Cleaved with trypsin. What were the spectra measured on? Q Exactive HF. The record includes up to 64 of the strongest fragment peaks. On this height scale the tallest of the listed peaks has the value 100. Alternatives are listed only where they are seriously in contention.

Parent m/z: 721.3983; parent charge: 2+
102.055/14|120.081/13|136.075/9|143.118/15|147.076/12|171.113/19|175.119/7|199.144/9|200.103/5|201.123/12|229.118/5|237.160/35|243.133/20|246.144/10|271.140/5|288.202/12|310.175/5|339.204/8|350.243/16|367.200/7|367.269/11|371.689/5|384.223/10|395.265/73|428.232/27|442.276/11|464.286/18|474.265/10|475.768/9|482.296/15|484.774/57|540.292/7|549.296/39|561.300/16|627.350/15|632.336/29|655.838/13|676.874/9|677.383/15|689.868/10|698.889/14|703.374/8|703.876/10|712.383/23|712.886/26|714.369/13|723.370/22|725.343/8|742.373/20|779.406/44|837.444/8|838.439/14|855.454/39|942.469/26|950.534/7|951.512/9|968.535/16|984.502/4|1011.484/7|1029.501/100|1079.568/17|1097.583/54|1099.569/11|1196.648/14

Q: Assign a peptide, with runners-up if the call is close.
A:
* QAAITQELLEVVAG (confidence 0.99)

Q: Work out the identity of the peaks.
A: b10 = 1097.583, b8 = 855.454, prec-NH3^2 = 712.886, b7 = 742.373, b10-H2O = 1079.568, b9 = 968.535, b11 = 1196.648, E immonium = 102.055, y2 = 147.076, y3 = 246.144, b4 = 384.223, b9-NH3 = 951.512, b7-NH3 = 725.343, b8-H2O = 837.444, b9-H2O = 950.534, b4-NH3 = 367.200, b2 = 200.103, b3 = 271.140

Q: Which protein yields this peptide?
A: ATP synthase gamma chain (atpG, P17253), residues 297 to 310.

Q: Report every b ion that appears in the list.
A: b2, b3, b4, b7, b8, b9, b10 and b11.

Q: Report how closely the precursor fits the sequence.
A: Calculated m/z: 721.3985; error: -0.3 ppm.